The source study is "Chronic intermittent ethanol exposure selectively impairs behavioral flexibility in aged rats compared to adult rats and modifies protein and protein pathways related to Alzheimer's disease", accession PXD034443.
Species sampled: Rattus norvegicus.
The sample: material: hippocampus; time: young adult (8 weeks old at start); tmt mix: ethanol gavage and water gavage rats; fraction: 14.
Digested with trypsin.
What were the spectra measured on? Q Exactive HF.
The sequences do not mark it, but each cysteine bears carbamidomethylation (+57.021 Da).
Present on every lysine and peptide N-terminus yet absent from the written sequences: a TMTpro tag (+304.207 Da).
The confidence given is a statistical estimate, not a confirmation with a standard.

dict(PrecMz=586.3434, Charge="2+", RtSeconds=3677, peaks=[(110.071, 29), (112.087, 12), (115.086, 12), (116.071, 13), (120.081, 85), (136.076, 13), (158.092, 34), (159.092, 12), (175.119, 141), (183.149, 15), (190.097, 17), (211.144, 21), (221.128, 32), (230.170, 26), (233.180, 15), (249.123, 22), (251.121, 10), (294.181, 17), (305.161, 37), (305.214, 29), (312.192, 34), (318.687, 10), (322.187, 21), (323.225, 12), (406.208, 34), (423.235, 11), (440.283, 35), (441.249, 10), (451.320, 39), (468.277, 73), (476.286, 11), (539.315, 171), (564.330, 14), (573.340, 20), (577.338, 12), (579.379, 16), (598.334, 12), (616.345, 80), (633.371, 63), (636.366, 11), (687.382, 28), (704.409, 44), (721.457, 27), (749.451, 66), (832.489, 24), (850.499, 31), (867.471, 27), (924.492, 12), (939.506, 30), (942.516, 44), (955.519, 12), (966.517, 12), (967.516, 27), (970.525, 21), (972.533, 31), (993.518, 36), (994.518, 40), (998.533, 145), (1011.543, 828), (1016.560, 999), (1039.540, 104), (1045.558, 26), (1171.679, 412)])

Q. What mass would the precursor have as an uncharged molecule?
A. That works out to 1170.672 Da: (m/z − 1.00728) × 2.

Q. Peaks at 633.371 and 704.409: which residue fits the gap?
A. Taking the difference yields 71.038, in agreement with alanine (A), residue mass 71.037.

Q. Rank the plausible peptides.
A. {"YAPLTFR": 0.99}

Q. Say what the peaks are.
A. 175.119 (y(1)+) | 322.187 (y(2)+) | 423.235 (y(3)+) | 633.371 (y(5)+) | 704.409 (y(6)+) | 468.277 (b(1)+) | 539.315 (b(2)+) | 636.366 (b(3)+) | 749.451 (b(4)+) | 850.499 (b(5)+) | 158.092 (y(1)-NH3+) | 305.161 (y(2)-NH3+) | 406.208 (y(3)-NH3+) | 616.345 (y(5)-NH3+) | 687.382 (y(6)-NH3+) | 832.489 (b(5)-H2O+) | 440.283 (a(1)+) | 721.457 (a(4)+) | 577.338 (precursor-H2O++) | 1171.679 (precursor+) | 294.181 (int(PLT-H2O)) | 312.192 (int(PLT)) | 112.087 (imm(R-NH3)) | 120.081 (imm(F)) | 136.076 (imm(Y)) | 305.214 (cleaved tag)